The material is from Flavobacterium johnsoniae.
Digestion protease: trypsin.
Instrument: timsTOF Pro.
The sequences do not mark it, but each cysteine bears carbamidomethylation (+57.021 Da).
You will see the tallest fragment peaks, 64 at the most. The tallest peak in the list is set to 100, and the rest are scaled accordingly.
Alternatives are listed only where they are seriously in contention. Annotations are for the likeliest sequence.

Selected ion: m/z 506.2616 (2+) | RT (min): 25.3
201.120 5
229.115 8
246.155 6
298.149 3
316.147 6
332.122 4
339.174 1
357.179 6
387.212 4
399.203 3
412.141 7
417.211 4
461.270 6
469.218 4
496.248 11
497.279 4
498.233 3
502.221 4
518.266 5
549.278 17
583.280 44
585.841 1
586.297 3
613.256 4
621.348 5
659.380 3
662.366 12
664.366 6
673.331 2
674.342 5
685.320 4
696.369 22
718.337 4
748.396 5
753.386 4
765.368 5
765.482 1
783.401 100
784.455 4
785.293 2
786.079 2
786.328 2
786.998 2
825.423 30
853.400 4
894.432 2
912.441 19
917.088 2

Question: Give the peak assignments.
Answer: y2 246.155, y4 496.248, y5 583.280, y6 696.369, y7 783.401, y8 912.441, b2 229.115, b3 316.147, y8-H2O 894.432, a2 201.120

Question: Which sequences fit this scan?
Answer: VESLSSYAR 99%

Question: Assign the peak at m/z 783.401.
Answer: The signal at m/z 783.401 corresponds to y7, namely the last 7 residues (SLSSYAR), charge 1+.